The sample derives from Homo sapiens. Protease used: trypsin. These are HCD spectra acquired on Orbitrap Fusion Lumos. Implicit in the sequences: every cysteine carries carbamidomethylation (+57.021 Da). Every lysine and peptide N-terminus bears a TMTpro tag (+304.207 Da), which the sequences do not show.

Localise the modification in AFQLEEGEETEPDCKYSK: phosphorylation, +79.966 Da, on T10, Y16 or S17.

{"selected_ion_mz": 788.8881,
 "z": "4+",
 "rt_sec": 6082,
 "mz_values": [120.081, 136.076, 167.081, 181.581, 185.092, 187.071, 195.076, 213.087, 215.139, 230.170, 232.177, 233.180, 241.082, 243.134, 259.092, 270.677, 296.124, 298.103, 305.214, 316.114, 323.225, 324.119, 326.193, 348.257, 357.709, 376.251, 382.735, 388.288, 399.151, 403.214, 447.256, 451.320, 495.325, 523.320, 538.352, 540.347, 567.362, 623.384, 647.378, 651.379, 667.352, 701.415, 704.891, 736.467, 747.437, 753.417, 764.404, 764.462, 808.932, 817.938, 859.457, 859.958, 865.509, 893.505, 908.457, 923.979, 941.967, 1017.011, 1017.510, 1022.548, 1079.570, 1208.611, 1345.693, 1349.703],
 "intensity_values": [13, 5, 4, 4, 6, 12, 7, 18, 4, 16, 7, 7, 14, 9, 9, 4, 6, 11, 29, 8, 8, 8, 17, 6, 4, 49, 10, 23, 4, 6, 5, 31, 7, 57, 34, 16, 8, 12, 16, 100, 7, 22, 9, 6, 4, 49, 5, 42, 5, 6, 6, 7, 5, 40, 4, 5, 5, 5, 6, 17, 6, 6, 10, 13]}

The modification resides on T10; written in full, AFQLEEGEET(ph)EPDCKYSK. Evidence: y5²⁺ at 647.378, y3 at 701.415 and y7²⁺ at 753.417. Fits T10. Does not fit Y16. For y2 at 538.352, y3 at 701.415 and y7²⁺ at 753.417, T10 gives a match and placement on S17 gives none.

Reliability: 99%
Peak assignments: 451.320 y1 | 538.352 y2 | 701.415 y3 | 567.362 y4²⁺ | 647.378 y5²⁺ | 704.891 y6²⁺ | 753.417 y7²⁺ | 817.938 y8²⁺ | 376.251 b1 | 523.320 b2 | 651.379 b3 | 764.462 b4 | 893.505 b5 | 1022.548 b6 | 1079.570 b7 | 1208.611 b8 | 808.932 y8-H2O²⁺ | 859.457 y9-H3PO4²⁺ | 923.979 y10-H3PO4²⁺ | 1017.011 y12-H3PO4²⁺ | 747.437 b4-NH3 | 348.257 a1 | 495.325 a2 | 623.384 a3 | 736.467 a4 | 865.509 a5 | 185.092 internal PD-CO | 187.071 internal EG | 213.087 internal PD | 215.139 internal LE-CO | 241.082 internal EE-H2O | 243.134 internal LE | 259.092 internal EE | 298.103 internal EEG-H2O | 316.114 internal EEG | 120.081 imm. F | 136.076 imm. Y | 305.214 intact tag | 859.958 y9-H3PO4²⁺ isotope | 1017.510 y12-H3PO4²⁺ isotope